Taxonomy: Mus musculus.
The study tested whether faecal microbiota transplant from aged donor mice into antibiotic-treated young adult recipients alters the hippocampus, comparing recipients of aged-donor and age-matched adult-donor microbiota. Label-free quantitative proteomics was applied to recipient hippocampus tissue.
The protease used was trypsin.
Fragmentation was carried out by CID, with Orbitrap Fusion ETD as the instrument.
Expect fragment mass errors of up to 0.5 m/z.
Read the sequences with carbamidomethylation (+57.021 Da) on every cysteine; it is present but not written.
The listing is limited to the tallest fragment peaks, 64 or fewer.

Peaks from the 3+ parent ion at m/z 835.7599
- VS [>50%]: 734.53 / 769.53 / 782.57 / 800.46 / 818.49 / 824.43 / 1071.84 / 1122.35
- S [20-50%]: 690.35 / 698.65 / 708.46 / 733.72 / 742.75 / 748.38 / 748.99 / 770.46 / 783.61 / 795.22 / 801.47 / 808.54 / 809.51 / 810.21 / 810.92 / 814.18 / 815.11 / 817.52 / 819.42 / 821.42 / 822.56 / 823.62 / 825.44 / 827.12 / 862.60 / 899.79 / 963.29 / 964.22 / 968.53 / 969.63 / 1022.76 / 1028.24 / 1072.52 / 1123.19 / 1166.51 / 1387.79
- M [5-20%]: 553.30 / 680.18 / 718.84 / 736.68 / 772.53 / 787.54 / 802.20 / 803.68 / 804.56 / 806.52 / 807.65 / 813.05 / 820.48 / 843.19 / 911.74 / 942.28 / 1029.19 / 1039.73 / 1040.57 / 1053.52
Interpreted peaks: {"782.57": "y7", "968.53": "y8 +W", "1039.73": "y9 +A", "1053.52": "b9", "1166.51": "b10 +L", "698.65": "b13++ +GDG", "733.72": "b14++ +A", "769.53": "b15++ +A", "862.60": "b16++ +W", "783.61": "y7 13C"}
Peptide call: [Carbamyl]-QIEGHTICALGDGAAWPVQGLIR (0.35)